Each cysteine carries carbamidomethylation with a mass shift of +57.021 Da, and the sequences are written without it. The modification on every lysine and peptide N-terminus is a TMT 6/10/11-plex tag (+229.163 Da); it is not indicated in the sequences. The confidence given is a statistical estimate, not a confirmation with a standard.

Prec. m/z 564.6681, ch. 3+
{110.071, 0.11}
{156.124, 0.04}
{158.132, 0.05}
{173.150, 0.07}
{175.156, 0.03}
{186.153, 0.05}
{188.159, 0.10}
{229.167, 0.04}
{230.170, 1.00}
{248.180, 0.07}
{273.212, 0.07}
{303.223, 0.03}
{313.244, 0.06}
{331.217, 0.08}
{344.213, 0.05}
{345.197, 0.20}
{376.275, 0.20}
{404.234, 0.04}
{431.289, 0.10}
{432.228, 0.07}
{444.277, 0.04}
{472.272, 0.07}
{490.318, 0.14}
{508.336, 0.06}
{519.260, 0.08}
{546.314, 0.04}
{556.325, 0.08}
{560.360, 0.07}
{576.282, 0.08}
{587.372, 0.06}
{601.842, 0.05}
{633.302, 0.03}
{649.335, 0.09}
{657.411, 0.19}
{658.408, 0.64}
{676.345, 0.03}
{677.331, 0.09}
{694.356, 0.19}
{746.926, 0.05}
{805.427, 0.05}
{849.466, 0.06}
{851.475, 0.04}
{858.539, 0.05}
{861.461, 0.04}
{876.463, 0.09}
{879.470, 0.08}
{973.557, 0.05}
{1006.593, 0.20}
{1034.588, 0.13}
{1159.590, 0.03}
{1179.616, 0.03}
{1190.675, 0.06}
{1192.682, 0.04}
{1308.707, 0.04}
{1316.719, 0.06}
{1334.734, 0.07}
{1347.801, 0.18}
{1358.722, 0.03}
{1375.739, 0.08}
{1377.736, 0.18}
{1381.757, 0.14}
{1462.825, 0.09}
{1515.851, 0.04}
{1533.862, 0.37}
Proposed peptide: DSSGTKPANK
Certainty: 99%
Alternative assignments: none found
PTMs: only the fixed ones
Molecular formula: C64[13C]12H129N16[15N]3O23
Calculated monoisotopic mass: 1690.9822 Da
Precursor mass error: +0.1 ppm
Bonds covered: 8 of 9
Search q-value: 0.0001
Protein match: Host cell factor 1 (HCFC1, P51610)
Neutral mass: 1690.982 Da
Assignments: 230.170 cleaved tag | 658.408 y_4 | 1006.593 a_6 | 345.197 b_1 | 376.275 y_1 | 1347.801 y_9 | 490.318 y_2 | 1034.588 b_6 | 677.331 b_5 | 649.335 a_5 | 576.282 b_4 | 519.260 b_3 | 432.228 b_2 | 508.336 y_5++ | 1316.719 b_9 | 587.372 y_7++ | 601.842 b_8++ | 404.234 a_2

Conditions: The biological material was derived from Homo sapiens. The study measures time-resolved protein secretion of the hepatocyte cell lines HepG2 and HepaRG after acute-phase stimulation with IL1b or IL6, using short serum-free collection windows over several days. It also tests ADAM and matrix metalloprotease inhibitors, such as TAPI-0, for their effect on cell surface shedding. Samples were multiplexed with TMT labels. Sample details: material: secretome (cell culture supernatant). Protein cleavage by trypsin. Data acquired on Q Exactive.